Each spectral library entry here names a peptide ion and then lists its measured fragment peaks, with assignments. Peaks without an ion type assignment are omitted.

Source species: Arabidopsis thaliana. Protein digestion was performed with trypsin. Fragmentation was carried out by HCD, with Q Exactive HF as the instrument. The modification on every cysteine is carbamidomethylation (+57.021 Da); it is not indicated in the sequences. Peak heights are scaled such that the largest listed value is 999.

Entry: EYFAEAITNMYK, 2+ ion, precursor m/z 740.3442
102.0556=24[a1+]  120.0811=929[immonium F]  129.1025=102[y1-H2O+]  130.0864=49[y1-NH3+]  136.0759=265[immonium Y]
147.1125=115[y1+]  173.0916=19[AE-CO internal]  191.1172=114[FA-CO internal]  201.0877=155[AE internal]  215.1393=22[IT internal]
216.0984=21[TN internal]  219.1131=160[FA internal]  265.1184=999[a2+]  272.1238=71[AEA internal]  275.1029=168[b2-H2O+]
283.1442=63[YF-CO internal]  293.1134=644[b2+]  310.1763=186[y2+]  311.1382=28[YF internal]  329.1832=22[ITN internal]
347.1380=49[TNM internal]  348.1557=121[FAE internal]  419.1916=70[FAEA internal]  422.1710=423[b3-H2O+]  440.1812=168[b3+]
441.2201=97[y3+]  493.2071=184[b4-H2O+]  511.2204=57[b4+]  538.2360=22[y4-NH3+]  555.2590=154[y4+]
622.2494=88[b5-H2O+]  639.2811=47[y5-NH3+]  640.2638=20[b5+]  656.3083=387[y5+]  693.2932=45[b6-H2O+]
769.3909=314[y6+]  840.4287=564[y7+]  951.4636=60[y8-H2O+]  952.4421=21[y8-NH3+]  969.4722=464[y8+]
1040.5088=497[y9+]  1187.5803=296[y10+]
Match probability: 0.99